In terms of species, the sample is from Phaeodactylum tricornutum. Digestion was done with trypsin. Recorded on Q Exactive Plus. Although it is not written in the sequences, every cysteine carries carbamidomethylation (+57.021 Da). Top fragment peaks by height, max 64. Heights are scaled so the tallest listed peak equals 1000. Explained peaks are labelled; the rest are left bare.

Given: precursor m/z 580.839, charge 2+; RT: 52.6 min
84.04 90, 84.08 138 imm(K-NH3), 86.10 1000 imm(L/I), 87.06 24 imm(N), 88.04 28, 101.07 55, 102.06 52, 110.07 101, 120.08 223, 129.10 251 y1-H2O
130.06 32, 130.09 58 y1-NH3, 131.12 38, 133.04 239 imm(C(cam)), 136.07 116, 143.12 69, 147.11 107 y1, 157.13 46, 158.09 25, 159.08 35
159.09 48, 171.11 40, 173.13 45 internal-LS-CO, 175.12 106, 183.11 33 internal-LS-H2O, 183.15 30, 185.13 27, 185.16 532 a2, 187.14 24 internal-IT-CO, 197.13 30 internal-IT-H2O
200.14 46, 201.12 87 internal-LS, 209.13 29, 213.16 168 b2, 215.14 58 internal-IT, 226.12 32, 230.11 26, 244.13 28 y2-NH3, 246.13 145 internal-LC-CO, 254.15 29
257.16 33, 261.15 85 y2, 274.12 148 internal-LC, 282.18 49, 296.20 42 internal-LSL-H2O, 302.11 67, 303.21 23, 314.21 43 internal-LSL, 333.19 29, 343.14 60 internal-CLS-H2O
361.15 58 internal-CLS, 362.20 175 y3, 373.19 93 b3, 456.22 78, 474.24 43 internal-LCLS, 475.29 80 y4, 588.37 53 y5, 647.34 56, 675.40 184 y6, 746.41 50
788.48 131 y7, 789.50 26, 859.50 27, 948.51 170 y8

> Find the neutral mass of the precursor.
With 1.00728 as the proton mass, (m/z − 1.00728) × 2 = 1159.663 Da.

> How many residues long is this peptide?
Peptide length = 10 residues.

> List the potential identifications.
  VLCLSLITNK: 0.99

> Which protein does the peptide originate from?
purine-nucleoside phosphorylase (PTTT1_LOCUS35657, A0A8J9SDN3), residues 214 to 223.